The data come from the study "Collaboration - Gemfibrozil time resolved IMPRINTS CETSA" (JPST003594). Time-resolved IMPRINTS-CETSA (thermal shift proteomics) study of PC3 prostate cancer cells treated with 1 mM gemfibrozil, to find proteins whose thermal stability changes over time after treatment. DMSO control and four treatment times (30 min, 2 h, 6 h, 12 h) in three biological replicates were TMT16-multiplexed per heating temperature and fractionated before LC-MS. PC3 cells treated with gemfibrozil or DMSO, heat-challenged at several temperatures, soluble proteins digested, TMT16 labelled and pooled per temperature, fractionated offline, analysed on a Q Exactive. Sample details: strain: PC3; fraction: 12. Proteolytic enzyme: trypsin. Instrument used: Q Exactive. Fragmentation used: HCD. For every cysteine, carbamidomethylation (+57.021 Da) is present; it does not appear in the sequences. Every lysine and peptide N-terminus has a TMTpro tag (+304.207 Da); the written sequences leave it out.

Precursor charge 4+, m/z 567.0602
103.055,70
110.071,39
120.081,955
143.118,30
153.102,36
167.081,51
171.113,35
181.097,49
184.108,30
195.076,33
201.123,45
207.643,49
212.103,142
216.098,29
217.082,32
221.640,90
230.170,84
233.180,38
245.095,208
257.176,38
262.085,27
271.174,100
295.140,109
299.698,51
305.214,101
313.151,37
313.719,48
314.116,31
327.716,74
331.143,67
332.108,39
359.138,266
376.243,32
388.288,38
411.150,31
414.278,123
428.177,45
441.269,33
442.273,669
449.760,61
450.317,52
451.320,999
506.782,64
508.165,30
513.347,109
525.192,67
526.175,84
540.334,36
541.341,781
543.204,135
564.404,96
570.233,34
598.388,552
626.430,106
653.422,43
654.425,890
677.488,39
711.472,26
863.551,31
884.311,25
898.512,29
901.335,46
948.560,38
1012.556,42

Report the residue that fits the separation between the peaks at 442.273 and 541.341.
The interval measures 99.068 and matches valine (V), residue mass 99.068.

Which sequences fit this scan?
HVIPM[Oxidation]NPNTDDLFK [99%]

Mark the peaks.
110.07 immonium H; 120.08 immonium F; 184.11 internal NP-CO; 212.10 internal NP; 216.10 internal NT; 217.08 internal TD; 221.64 b1++; 245.10 internal PM[Oxidation]; 262.09 internal M[Oxidation]N; 271.17 b2++; 295.14 internal PNT-H2O; 299.70 y2++; 305.21 whole tag; 313.15 internal PNT; 327.72 b3++; 332.11 internal TDD; 359.14 internal PM[Oxidation]N; 376.24 b4++; 414.28 a1; 428.18 internal PNTD; 442.27 b1; 449.76 b5++; 451.32 y1; 506.78 b6++; 513.35 a2; 541.34 b2; 543.20 internal PNTDD; 570.23 internal PM[Oxidation]NPN; 598.39 y2; 626.43 a3; 654.43 b3; 711.47 y3; 898.51 b5; 948.56 b6-CH4SO; 1012.56 b6

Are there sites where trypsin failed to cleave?
No, none.